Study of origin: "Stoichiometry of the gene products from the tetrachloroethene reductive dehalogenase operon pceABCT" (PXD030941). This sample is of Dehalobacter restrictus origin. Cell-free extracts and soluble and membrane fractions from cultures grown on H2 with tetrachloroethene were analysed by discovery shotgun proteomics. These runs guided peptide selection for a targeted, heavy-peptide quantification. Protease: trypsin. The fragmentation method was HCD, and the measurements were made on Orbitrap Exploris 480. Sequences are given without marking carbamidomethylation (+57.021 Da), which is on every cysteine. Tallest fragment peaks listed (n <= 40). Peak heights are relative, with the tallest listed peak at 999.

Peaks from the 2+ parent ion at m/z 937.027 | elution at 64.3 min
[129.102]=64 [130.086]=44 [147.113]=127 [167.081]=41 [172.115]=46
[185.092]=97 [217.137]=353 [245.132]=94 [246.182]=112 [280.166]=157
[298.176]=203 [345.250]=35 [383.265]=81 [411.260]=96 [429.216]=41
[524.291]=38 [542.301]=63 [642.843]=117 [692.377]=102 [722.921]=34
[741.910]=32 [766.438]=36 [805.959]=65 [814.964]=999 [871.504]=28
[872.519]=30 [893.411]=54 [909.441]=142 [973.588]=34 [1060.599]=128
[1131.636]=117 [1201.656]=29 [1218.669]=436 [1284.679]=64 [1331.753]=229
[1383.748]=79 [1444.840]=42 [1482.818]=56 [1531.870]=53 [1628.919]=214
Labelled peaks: 147.113 y1 | 246.182 y2 | 345.250 y3 | 872.519 y7 | 1060.599 y9 | 1131.636 y10 | 1218.669 y11 | 1331.753 y12 | 1444.840 y13 | 722.921 y13(2+) | 1531.870 y14 | 766.438 y14(2+) | 1628.919 y15 | 814.964 y15(2+) | 871.504 y16(2+) | 245.132 b2 | 429.216 b4 | 542.301 b5 | 129.102 y1-H2O | 130.086 y1-NH3 | 805.959 y15-H2O(2+) | 524.291 b5-H2O | 217.137 a2 | 167.081 internal PS-H2O | 185.092 internal PS | 280.166 internal IPS-H2O | 298.176 internal IPS | 411.260 internal IPSL
Peptide candidates:
1. MIPSLISASTLREEVVK (prob. 99%)
Calculated monoisotopic mass: 1872.0390 Da | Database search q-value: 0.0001 | Observed mass: 1872.039 Da | Stretches of unproven order: S9-T10, L11-E14